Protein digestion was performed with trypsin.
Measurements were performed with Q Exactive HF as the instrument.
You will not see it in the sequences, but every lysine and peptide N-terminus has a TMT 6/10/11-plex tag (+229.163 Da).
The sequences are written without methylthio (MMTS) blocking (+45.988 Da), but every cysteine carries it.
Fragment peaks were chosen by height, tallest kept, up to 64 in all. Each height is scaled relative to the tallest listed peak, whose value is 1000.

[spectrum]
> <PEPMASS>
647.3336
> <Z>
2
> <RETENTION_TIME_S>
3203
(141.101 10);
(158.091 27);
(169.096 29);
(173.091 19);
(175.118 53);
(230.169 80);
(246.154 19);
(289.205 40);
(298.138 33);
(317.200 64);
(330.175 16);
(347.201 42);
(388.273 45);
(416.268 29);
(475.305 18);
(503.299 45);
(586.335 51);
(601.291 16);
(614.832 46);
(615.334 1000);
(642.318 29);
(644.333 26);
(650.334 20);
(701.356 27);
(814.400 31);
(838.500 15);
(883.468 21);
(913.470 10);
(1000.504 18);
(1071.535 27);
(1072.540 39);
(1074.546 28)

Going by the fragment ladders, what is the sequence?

Taking the precursor at m/z 647.3336 with its charge of 2+, we get a neutral mass of 1292.653 Da.

Start at 19.018 (water plus a proton) and follow the y series from the C-terminus:
y1 175.118: +156.100 = R
y2 246.154: +71.036 = A
y3 347.201: +101.047 = T
y? 644.333: +297.132 = a stretch that the mass alone does not identify
Gap between the last y ion and the whole peptide (MH+): 649.33 = a stretch that the mass alone does not identify

With a proton (1.007) as the starting point, the b ladder from the N-terminus reads:
b1 317.200: +316.193 = S with the terminal +229.16
b2 416.268: +99.068 = V
b3 503.299: +87.031 = S
b4 650.334: +147.035 = M(+15.99)

Reading, N- to C-terminus: SVSM(ox)[297.132]TAR (unresolved stretches are given as masses).

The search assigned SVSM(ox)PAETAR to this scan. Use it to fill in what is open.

Gap 297.132 -> PAE (297.132)
Its calculated mass is 1292.660 Da, and the precursor gives 1292.653.

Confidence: 99%
Assigned peaks: 175.118: y1, 246.154: y2, 347.201: y3, 644.333: y6, 317.200: b1, 416.268: b2, 503.299: b3, 650.334: b4, 158.091: y1-17, 330.175: y3-17, 814.400: y8-64, 913.470: y9-64, 586.335: b4-64, 883.468: b7-64, 289.205: a1, 388.273: a2, 475.305: a3, 615.334: precursor-64^2, 298.138: int(PAE), 230.169: whole tag